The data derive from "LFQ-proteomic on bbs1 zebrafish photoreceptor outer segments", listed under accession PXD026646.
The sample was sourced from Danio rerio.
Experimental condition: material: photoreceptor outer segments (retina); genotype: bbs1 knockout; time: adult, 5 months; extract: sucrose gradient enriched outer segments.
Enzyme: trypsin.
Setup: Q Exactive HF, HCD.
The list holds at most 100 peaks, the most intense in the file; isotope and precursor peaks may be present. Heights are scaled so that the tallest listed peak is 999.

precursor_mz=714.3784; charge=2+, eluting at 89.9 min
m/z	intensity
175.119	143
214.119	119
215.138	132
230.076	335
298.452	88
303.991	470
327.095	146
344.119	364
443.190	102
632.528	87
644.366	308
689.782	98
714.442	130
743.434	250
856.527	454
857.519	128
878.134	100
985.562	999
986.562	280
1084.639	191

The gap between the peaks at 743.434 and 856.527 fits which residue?
The gap is 113.093, which matches leucine or isoleucine (L/I), residue mass 113.084.

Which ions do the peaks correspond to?
y1 175.119 | internal NV 214.119 | b2 230.076 | b3-NH3 327.095 | b3 344.119 | b4 443.190 | y5 644.366 | y6 743.434 | y7 856.527 | y8 985.562 | y8 isotope 986.562 | y9 1084.639

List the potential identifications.
DNNVELVQDILR (confidence 0.99)

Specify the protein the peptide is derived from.
MAGUK p55 subfamily member 2b isoform X1 (mpp2b, A0A8M2B2Q1), residues 73 to 84 (shared; other genes: 1).

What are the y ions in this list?
y1, y5, y6, y7, y8 and y9.

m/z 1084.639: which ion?
The identity of the m/z 1084.639 peak is y9: the last 9 residues (VELVQDILR), charge 1+.